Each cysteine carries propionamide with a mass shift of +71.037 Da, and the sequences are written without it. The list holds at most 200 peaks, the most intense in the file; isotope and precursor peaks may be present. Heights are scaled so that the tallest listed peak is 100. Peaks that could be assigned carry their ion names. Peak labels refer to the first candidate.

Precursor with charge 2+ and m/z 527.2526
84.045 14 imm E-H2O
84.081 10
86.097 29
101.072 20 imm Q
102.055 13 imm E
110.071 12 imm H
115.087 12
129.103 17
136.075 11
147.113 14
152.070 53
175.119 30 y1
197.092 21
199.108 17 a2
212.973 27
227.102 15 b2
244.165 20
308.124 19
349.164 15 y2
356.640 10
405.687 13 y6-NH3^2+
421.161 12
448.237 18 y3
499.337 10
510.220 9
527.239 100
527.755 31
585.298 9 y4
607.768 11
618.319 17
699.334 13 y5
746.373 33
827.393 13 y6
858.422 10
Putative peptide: PEQNHVCR - 90%
Modifications: only the fixed ones; Elemental formula: C42H68N16O14S; Intensity explained: 30%; Protein match: Monocarboxylate transporter 12 (SLC16A12, E1BJJ0); Measured neutral mass: 1052.491 Da; Cleavage: one end was not made by the enzyme; Residues whose order the peaks leave open: P1-E2

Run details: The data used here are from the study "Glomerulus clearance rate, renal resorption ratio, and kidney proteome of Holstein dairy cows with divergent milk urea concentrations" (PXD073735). The sample was sourced from Bos taurus. Sample details: strain: German Holstein; material: kidney cortex and medulla; medium: total mixed ration, 15% crude protein. The sample was digested using trypsin. Instrument = Q Exactive HF.